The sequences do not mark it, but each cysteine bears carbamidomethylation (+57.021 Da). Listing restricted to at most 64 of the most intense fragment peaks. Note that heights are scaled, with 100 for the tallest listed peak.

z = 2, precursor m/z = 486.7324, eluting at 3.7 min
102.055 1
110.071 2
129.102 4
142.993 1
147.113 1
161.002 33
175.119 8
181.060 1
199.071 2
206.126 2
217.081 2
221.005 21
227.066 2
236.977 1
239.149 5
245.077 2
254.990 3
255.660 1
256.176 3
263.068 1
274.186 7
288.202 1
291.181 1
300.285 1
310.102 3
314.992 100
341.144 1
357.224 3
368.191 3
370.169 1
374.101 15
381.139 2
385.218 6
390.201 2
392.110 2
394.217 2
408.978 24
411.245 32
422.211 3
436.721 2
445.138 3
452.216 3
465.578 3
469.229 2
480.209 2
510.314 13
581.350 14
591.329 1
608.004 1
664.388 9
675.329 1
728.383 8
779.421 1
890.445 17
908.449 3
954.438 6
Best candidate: EDM(ox)AVHVR
Reliability: 99%
Next best: none close
Calculated monoisotopic mass: 971.4495 Da
Mass error: +0.8 ppm
Bond coverage: 7 of 7
Observed mass: 971.450 Da
Order not shown by the fragments: none
Peak labels: 102.06 a1, 110.07 H immonium, 175.12 y1, 217.08 a2, 227.07 b2-H2O, 245.08 b2, 255.66 y4++, 256.18 y2-H2O, 274.19 y2, 291.18 y5++, 374.10 b3-H2O, 392.11 b3, 394.22 y3-NH3, 411.25 y3, 422.21 y7++, 445.14 b4-H2O, 510.31 y4, 581.35 y5, 664.39 y6-CH4SO, 728.38 y6

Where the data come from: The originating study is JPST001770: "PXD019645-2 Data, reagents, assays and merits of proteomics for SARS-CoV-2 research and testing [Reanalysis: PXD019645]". The proteins underwent trypsin digestion. Instrument: Orbitrap Fusion Lumos.